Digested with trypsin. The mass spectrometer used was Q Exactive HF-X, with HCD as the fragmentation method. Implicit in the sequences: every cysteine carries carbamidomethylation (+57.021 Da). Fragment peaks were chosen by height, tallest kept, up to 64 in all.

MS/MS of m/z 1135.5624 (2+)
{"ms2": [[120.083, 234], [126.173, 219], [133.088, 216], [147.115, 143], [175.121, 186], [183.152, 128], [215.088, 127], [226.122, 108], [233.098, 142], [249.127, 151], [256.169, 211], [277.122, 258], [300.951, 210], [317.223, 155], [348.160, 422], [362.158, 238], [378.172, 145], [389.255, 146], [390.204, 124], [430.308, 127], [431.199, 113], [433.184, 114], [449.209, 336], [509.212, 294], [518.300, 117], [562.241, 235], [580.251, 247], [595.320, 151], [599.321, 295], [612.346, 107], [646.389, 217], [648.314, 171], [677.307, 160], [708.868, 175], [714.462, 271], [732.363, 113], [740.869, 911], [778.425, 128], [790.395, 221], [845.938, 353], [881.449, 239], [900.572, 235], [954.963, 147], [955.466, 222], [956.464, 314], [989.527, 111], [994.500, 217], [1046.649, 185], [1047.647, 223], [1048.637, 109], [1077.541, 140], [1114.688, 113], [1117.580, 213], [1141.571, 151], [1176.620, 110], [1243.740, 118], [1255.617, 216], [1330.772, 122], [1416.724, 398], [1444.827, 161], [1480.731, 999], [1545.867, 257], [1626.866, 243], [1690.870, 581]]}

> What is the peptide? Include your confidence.
MTFEAPLPQNFTDM(ox)IETLR [firm]

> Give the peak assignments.
imm. F: 120.083
y1: 175.121
b2-H2O: 215.088
internal PQ: 226.122
b2: 233.098
internal TF: 249.127
internal FE: 277.122
internal FEA: 348.160
b3-H2O: 362.158
internal TFE: 378.172
y3: 389.255
internal TFEA: 449.209
b4: 509.212
y4: 518.300
b5-H2O: 562.241
b5: 580.251
b6: 677.307
y12-CH4SO^2+: 708.868
y12-NH3^2+: 732.363
y12^2+: 740.869
y6: 778.425
b7: 790.395
y14^2+: 845.938
y8: 994.500
y9: 1141.571
y10: 1255.617
y12-CH4SO: 1416.724
y12: 1480.731
y14-CH4SO: 1626.866
y14: 1690.870

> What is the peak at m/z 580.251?
At m/z 580.251: b5, corresponding to the first 5 residues (MTFEA), charge 1+.

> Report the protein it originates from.
Pseudouridine synthase (rluD, A0A1D2LDF9, Brochothrix thermosphacta), residues 282 to 300.

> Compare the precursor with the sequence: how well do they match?
The calculated m/z equals 1135.5452; accordingly, the error equals +15.1 ppm.